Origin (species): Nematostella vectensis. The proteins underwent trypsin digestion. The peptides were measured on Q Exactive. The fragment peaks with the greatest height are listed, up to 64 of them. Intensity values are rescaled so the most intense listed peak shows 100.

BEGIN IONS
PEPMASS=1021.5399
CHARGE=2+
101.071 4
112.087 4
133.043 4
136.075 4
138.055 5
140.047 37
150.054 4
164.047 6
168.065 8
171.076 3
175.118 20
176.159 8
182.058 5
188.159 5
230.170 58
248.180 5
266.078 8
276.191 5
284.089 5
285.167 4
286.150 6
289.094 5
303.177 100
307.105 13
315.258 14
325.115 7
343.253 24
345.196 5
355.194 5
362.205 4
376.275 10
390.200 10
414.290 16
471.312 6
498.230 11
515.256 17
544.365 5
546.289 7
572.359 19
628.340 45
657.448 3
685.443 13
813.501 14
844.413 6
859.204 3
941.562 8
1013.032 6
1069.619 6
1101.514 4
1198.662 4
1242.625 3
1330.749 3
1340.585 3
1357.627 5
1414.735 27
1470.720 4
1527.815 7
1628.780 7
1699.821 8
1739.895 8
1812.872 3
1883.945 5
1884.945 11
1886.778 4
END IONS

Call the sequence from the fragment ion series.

Neutral mass 2041.065 Da (precursor m/z 1021.5399, 2+).

The y ladder begins at 19.018 (water plus a proton) and is read from the C-terminus:
y1 175.118: +156.100 = R
y2 303.177: +128.059 = Q
y4 515.256: +212.079 = possibly D + P
y5 628.340: +113.084 = L/I
y7 844.413: +216.073 = possibly D + T, or E + S
y9 1101.514: +257.101 = possibly A + W, or C(+57.02) + P, or E + Q
y11 1357.627: +256.113 = tentatively Q + Q
y12 1470.720: +113.093 = L/I
y14 1628.780: +158.060 = possibly A + S, or G + T
y15 1699.821: +71.041 = A
From the end of the y ladder to the whole peptide (MH+): 342.25 = L/I with the terminal +229.16

Series: b; read from: N-terminus; start: a proton (1.007):
b1 343.253: +342.246 = L/I with the terminal +229.16
b2 414.290: +71.037 = A
b3 471.312: +57.022 = G
b4 572.359: +101.047 = T
b5 685.443: +113.084 = L/I
b6 813.501: +128.058 = Q
b7 941.562: +128.061 = Q
b8 1069.619: +128.057 = Q
b9 1198.662: +129.043 = E
b11 1414.735: +216.073 = possibly D + T, or E + S
b12 1527.815: +113.080 = L/I
b14 1739.895: +212.080 = possibly D + P
Spacing between the final b ion and MH+ minus water: 284.17 = possibly Q + R

Together the steps give (tmt)-LAGTLQQQE[216.073]L[212.080]QR, with each open stretch written as its mass. L stands for leucine or isoleucine, which have the same mass.

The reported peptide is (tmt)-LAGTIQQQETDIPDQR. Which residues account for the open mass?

TD accounts for the 216.073 gap (calc. 216.075).
PD accounts for the 212.080 gap (calc. 212.080).
The whole peptide comes to 2041.064 Da, against 2041.065 measured.

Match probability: 99%
Peak assignments:
mz,ion
101.07,imm Q
112.09,imm R-NH3
175.12,y1
230.17,whole tag
285.17,y2-H2O
286.15,y2-NH3
303.18,y2
315.26,a1
343.25,b1
414.29,b2
471.31,b3
498.23,y4-NH3
515.26,y4
544.37,a4
572.36,b4
628.34,y5
657.45,a5
685.44,b5
813.50,b6
844.41,y7
941.56,b7
1013.03,parent-NH3 2+
1069.62,b8
1101.51,y9
1198.66,b9
1357.63,y11
1414.74,b11
1470.72,y12
1527.82,b12
1628.78,y14
1699.82,y15
1739.90,b14